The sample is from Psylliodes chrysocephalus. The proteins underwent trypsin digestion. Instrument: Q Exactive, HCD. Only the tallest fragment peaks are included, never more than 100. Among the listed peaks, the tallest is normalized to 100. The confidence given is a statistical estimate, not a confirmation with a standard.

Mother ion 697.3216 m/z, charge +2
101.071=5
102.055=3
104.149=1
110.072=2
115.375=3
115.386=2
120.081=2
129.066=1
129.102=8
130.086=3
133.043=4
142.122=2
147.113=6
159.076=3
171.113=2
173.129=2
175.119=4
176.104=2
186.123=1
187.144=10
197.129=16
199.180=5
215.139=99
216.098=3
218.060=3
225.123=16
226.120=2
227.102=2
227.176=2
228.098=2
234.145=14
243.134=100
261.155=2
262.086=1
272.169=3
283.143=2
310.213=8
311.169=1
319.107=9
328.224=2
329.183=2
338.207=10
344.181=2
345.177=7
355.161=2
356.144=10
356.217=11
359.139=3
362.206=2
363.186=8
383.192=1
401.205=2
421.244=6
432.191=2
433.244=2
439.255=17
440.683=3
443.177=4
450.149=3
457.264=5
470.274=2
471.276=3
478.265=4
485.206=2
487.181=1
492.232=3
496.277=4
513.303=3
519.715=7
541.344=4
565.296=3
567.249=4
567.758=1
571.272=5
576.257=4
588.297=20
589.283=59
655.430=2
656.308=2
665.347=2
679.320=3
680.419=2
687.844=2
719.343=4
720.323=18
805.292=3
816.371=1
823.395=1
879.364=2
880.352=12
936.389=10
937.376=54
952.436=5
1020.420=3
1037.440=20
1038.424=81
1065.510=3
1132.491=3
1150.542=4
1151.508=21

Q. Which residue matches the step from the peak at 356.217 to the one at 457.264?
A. For a gap of 101.047, the match is threonine (T), with residue mass 101.048.

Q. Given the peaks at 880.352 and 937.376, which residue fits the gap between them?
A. Taking the difference yields 57.024, in agreement with glycine (G), residue mass 57.021.

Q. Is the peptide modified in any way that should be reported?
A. Yes, the peptide bears carbamidomethylation on C6 and deamidation on Q9.

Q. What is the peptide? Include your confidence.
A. ELITGC[+57.0215]MPQ[+0.9840]ESK, 0.99

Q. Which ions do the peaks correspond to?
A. 102.055 is a1 | 129.102 is y1-H2O | 130.086 is y1-NH3 | 133.043 is immonium C(cam) | 147.113 is y1 | 159.076 is internal TG | 199.180 is internal LI-CO | 215.139 is a2 | 218.060 is internal GC[+57.0215] | 225.123 is b2-H2O | 227.102 is internal PQ[+0.9840] | 227.176 is internal LI | 234.145 is y2 | 243.134 is b2 | 319.107 is internal TGC[+57.0215] | 328.224 is a3 | 338.207 is b3-H2O | 345.177 is y3-H2O | 356.144 is internal PQ[+0.9840]E | 356.217 is b3 | 363.186 is y3 | 432.191 is internal ITGC[+57.0215] | 439.255 is b4-H2O | 440.683 is y7^2 | 443.177 is internal PQ[+0.9840]ES | 450.149 is internal TGC[+57.0215]M | 457.264 is b4 | 492.232 is y4 | 496.277 is b5-H2O | 519.715 is y9^2 | 567.249 is y10-H2O^2 | 571.272 is y5-H2O | 576.257 is y10^2 | 589.283 is y5 | 656.308 is b6-H2O | 720.323 is y6 | 880.352 is y7 | 937.376 is y8 | 1020.420 is y9-H2O | 1038.424 is y9 | 1151.508 is y10

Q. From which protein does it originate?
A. Uncharacterized protein (PSYICH_LOCUS2983, A0A9P0CMK9), residues 106 to 117.

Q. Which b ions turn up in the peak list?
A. b2, b3 and b4.